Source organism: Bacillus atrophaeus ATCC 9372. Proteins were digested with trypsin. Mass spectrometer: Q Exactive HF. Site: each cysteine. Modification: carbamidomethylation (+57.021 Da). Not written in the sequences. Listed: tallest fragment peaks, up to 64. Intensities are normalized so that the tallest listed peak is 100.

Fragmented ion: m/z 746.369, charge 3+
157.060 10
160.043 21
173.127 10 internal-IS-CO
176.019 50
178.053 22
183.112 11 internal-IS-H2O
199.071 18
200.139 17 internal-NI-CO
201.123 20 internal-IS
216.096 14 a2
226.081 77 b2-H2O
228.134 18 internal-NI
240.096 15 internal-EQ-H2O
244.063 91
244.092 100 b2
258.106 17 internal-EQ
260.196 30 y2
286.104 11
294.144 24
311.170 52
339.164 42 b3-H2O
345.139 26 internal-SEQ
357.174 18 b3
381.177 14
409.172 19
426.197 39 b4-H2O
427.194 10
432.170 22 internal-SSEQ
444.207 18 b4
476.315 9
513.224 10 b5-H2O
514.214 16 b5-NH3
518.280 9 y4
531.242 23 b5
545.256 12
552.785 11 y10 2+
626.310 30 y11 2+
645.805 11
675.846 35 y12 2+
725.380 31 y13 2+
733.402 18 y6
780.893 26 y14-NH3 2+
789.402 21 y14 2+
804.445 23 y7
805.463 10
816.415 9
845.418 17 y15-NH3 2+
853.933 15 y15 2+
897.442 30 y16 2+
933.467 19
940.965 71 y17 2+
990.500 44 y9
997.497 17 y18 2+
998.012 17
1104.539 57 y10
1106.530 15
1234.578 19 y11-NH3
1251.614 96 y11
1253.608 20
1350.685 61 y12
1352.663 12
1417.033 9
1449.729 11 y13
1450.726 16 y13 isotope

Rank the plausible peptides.
ENISSEQVVFNGEASKEEIK (almost certain)